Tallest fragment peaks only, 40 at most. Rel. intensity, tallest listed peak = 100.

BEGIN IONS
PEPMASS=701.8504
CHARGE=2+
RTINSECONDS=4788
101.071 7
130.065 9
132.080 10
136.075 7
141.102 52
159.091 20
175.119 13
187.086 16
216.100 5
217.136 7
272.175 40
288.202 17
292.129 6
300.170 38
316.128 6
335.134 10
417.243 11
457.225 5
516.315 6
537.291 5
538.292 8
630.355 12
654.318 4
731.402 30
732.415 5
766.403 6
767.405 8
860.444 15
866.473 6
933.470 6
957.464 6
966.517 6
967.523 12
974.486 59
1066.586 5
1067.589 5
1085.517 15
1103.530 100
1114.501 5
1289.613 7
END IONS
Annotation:
- y1, 175.119
- y2, 288.202
- y3, 417.243
- y4, 516.315
- y5, 630.355
- y6, 731.402
- y7, 860.444
- y8, 974.486
- y9, 1103.530
- y10, 1289.613
- b2, 300.170
- y8-NH3, 957.464
- y9-H2O, 1085.517
- a2, 272.175
- int. WE, 316.128
- immonium W, 159.091
Best hit: LWENETNVELR
ID confidence: almost certain, 99%
Explained intensity: 65%
Measured neutral mass: 1401.686 Da
Specificity: one end was not made by the enzyme
Order not shown by the fragments: none

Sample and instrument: Peptides were generated by digestion with trypsin. Peptides were fragmented with HCD.